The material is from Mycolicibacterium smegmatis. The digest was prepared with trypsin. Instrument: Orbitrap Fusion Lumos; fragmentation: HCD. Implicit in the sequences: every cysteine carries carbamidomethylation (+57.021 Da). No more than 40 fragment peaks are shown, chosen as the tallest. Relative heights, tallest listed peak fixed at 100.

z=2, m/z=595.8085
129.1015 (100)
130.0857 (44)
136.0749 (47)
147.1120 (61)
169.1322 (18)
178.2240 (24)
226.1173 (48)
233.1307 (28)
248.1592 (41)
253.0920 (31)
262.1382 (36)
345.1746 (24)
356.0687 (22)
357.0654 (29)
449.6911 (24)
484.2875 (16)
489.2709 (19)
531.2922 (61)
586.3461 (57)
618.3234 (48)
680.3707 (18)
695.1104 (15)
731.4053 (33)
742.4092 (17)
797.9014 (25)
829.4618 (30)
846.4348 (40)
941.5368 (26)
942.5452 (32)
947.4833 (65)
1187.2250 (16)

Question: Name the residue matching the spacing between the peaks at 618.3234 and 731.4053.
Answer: A difference of 113.0819 is observed; it matches leucine or isoleucine (L/I), residue mass 113.0841.

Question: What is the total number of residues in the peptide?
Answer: Peptide length = 12 residues.

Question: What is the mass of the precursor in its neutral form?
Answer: From (m/z − 1.00728) × 2 we get 1189.602 Da.

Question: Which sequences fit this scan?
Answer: GSVTDLSPGMVK
Assignment confidence: near certain, 99%

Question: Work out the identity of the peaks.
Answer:
- y1-H2O, 129.10
- y1-NH3, 130.09
- y1, 147.11
- b3-H2O, 226.12
- b4, 345.17
- y5, 531.29
- y6, 618.32
- y7, 731.41
- y8, 846.43
- y9, 947.48

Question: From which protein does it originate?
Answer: Methyltransferase, UbiE/COQ5 family protein (MSMEG_1049, A0QRA8), residues 103 to 114.

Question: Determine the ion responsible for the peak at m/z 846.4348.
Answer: The peak at m/z 846.4348 is the ion y8, which here means the last 8 residues (DLSPGMVK), charge 1+.

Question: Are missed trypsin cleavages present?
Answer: No.

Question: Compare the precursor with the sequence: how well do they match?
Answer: From the calculated m/z, 595.8079, an error of +1.0 ppm follows.